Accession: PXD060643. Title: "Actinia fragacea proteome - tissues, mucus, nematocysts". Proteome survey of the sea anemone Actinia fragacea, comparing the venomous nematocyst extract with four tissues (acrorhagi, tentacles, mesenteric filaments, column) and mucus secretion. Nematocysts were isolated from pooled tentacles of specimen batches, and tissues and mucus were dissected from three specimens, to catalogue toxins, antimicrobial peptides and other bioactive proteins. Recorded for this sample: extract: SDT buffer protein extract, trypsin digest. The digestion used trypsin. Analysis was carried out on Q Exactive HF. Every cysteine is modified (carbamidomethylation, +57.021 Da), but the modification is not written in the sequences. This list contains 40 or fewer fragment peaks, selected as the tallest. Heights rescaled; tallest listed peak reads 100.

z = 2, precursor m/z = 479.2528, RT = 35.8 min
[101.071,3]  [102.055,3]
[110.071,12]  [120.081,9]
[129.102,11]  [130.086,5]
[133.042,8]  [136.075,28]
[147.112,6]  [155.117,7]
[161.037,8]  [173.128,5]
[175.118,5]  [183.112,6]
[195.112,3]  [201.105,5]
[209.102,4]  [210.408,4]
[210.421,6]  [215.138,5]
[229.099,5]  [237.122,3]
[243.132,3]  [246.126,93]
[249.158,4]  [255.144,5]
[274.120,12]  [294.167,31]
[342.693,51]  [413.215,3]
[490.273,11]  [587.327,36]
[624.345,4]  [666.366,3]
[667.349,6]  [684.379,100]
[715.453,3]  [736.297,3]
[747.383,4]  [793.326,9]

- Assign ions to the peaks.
  y1+ (175.118), y4+ (490.273), y5+ (587.327), y5++ (294.167), y6+ (684.379), y6++ (342.693), b2+ (274.120), y2-NH3+ (255.144), y6-NH3+ (667.349), a1+ (133.042), a2+ (246.126), PP internal (195.112), PPFA internal (413.215), F immonium (120.081)

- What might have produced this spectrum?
  CIPPFAPR (0.95)

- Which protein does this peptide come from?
  Neurogenic locus notch homolog protein 1-like isoform X1 (LOC116305499, A0A6P8IW82, Actinia tenebrosa), residues 2250 to 2257.

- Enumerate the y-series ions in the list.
  y1, y4, y5 and y6.

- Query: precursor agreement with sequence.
  Calculated m/z: 479.2524; error: +0.9 ppm.

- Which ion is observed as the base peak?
  m/z 684.379 corresponds to y6+, i.e. the last 6 residues (PPFAPR), charge 1+.